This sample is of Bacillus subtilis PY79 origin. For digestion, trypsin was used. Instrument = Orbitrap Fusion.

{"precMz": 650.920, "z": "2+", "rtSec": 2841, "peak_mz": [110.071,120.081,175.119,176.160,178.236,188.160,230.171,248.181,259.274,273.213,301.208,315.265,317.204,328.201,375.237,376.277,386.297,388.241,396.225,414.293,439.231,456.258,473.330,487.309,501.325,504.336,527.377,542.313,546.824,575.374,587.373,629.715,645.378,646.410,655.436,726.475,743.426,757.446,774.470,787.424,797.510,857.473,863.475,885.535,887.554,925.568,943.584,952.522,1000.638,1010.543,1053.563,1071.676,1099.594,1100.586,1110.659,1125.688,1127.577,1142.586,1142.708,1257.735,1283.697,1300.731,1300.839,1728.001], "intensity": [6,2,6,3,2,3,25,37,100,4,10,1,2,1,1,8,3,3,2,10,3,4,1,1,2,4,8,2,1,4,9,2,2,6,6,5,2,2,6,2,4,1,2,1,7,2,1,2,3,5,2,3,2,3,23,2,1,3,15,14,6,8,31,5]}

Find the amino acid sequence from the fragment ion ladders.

The precursor, m/z 650.920 with charge state 2+, has neutral mass 1299.825 Da.

y ions in order from the C-terminus, measured from water plus a proton (19.018):
y1 376.277: +357.259 = K(+229.16)
y2 504.336: +128.059 = Q
y3 575.374: +71.038 = A
y4 646.410: +71.036 = A
y5 774.470: +128.060 = Q
y6 887.554: +113.084 = L/I
y7 1000.638: +113.084 = L/I
Remaining mass between the last y ion and MH+: 300.19 = A with the terminal +229.16

b ions, from the N-terminus, starting at a proton (1.007):
b1 301.208: +300.201 = A with the terminal +229.16
b2 414.293: +113.085 = L/I
b3 527.377: +113.084 = L/I
b4 655.436: +128.059 = Q
b5 726.475: +71.039 = A
b6 797.510: +71.035 = A
b7 925.568: +128.058 = Q
Last b ion to whole peptide (MH+, less water): 357.25 = K(+229.16)

This spectrum was matched to [TMT6plex]-AILQAAQK[TMT6plex], which has a computed mass of 1299.828 Da. The ladders do not distinguish L from I.

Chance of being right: 0.99
Ions assigned:
376.28,y1
504.34,y2
575.37,y3
646.41,y4
774.47,y5
887.55,y6
1000.64,y7
301.21,b1
414.29,b2
527.38,b3
655.44,b4
726.48,b5
797.51,b6
925.57,b7
487.31,y2-NH3
757.45,y5-NH3
273.21,a1
386.30,a2
1300.84,precursor
230.17,tag ion